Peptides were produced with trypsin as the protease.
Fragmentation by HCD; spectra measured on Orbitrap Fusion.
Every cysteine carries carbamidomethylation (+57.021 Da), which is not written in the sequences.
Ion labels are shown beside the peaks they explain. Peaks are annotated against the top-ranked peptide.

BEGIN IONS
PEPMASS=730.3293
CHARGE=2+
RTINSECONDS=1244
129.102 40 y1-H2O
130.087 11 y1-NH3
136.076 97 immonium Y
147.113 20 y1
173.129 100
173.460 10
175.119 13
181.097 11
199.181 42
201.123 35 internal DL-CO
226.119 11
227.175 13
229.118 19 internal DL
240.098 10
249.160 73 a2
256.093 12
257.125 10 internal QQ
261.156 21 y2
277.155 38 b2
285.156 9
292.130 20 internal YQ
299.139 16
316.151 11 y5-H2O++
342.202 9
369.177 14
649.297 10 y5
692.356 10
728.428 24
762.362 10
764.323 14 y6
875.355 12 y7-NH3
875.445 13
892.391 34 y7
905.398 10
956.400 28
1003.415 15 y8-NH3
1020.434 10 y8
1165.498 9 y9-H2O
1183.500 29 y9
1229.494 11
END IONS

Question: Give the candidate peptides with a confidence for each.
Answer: IYYQQDCDLNK (confidence 99%)

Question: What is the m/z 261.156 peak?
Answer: For m/z 261.156, the assignment is y2: the last 2 residues (NK), charge 1+.